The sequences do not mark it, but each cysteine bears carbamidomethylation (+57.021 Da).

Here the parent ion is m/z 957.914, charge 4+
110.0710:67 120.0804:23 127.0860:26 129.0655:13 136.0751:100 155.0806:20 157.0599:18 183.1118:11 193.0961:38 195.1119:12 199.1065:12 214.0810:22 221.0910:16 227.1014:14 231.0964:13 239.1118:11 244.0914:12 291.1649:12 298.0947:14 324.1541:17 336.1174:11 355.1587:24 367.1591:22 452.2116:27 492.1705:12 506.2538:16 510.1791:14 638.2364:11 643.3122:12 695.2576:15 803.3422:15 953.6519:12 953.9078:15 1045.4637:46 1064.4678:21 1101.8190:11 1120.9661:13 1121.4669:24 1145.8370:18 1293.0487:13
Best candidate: SSGYDQGPPEQVTEIGYFTHTCEDDIVCHNTSGK [low, 60%]
Measured neutral mass: 3827.627 Da
Fragment annotation: 110.0710 -> H immonium, 120.0804 -> F immonium, 127.0860 -> GP-CO internal, 136.0751 -> Y immonium, 155.0806 -> GP internal, 157.0599 -> b(2)-H2O, 193.0961 -> GY-CO internal, 195.1119 -> PP internal, 199.1065 -> PE-CO internal, 214.0810 -> b(3)-H2O, 221.0910 -> GY internal, 227.1014 -> PE internal, 231.0964 -> TE internal, 239.1118 -> TH internal, 244.0914 -> DQ internal, 291.1649 -> y(3), 298.0947 -> CH internal, 324.1541 -> PPE internal, 336.1174 -> GYD internal, 355.1587 -> PEQ internal, 452.2116 -> PPEQ internal, 492.1705 -> b(5)-H2O, 506.2538 -> y(5), 510.1791 -> b(5), 638.2364 -> b(6), 643.3122 -> y(6), 695.2576 -> b(7), 803.3422 -> y(7), 953.6519 -> precursor-NH3⁴⁺, 953.9078 -> precursor-NH3⁴⁺ M+1, 1045.4637 -> y(27)³⁺, 1064.4678 -> y(28)³⁺, 1120.9661 -> y(19)²⁺, 1121.4669 -> y(19)²⁺ M+1

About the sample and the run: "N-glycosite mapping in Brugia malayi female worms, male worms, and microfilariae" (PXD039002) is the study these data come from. The sample was prepared from Brugia malayi. Recorded for this sample: material: microfilariae; time: microfilariae; treatment: PNGase F deglycosylation in 18O water; extract: total tryptic peptides (no enrichment). Protein digestion was performed with trypsin. For these measurements the instrument was Q Exactive and fragmentation was done by HCD.